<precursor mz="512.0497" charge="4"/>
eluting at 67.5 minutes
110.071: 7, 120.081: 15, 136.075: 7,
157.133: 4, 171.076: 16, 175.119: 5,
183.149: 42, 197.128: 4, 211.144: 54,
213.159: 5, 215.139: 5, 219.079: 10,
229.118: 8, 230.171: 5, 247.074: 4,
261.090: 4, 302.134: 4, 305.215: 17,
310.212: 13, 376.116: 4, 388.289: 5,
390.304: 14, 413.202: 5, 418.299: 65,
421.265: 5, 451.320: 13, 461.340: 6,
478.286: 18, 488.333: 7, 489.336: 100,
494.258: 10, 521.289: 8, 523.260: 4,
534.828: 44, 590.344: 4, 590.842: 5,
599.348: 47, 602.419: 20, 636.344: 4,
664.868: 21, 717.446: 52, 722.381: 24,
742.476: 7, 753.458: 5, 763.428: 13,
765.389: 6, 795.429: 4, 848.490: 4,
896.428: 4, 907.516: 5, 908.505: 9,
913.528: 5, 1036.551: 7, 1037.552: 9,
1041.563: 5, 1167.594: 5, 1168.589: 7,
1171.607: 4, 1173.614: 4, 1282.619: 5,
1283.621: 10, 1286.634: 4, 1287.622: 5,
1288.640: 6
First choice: [+304.2071]-LALDMEINAYRK[+304.2071] (0.99)
Calculated monoisotopic mass: 2044.1636 Da; Share of listed intensity explained: 59%; Backbone bonds with an ion: 9 of 11; Taxon: Homo sapiens; Residues the ladder does not order: A9-R11
Labelled peaks:
110.071: 7 ?, 120.081: 15 ?, 136.075: 7 Y immonium,
157.133: 4 ?, 171.076: 16 ?, 175.119: 5 ?,
183.149: 42 ?, 197.128: 4 ?, 211.144: 54 ?,
213.159: 5 ?, 215.139: 5 ?, 219.079: 10 int(DM-28),
229.118: 8 int(LD), 230.171: 5 ?, 247.074: 4 int(DM),
261.090: 4 int(ME), 302.134: 4 ?, 305.215: 17 whole tag,
310.212: 13 ?, 376.116: 4 int(DME), 388.289: 5 ?,
390.304: 14 a1, 413.202: 5 ?, 418.299: 65 b1,
421.265: 5 y4^2, 451.320: 13 y1, 461.340: 6 a2,
478.286: 18 y5^2, 488.333: 7 ?, 489.336: 100 b2,
494.258: 10 ?, 521.289: 8 ?, 523.260: 4 ?,
534.828: 44 y6^2, 590.344: 4 y7-18^2, 590.842: 5 y7-18^2 isotope,
599.348: 47 y7^2, 602.419: 20 b3, 636.344: 4 ?,
664.868: 21 y8^2, 717.446: 52 b4, 722.381: 24 y9^2,
742.476: 7 ?, 753.458: 5 y3-17, 763.428: 13 ?,
765.389: 6 ?, 795.429: 4 ?, 848.490: 4 b5,
896.428: 4 ?, 907.516: 5 ?, 908.505: 9 ?,
913.528: 5 ?, 1036.551: 7 ?, 1037.552: 9 ?,
1041.563: 5 ?, 1167.594: 5 ?, 1168.589: 7 ?,
1171.607: 4 ?, 1173.614: 4 ?, 1282.619: 5 ?,
1283.621: 10 ?, 1286.634: 4 ?, 1287.622: 5 ?,
1288.640: 6 ?

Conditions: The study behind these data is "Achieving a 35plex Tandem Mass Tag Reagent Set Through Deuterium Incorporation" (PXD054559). Origin (species): Homo sapiens. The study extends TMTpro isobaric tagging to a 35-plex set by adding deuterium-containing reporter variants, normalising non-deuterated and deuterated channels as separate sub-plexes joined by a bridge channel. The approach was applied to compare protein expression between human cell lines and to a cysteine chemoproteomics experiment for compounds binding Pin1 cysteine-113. Conditions of this sample: material: cells. Digestion enzyme: trypsin. The spectra were recorded with HCD fragmentation.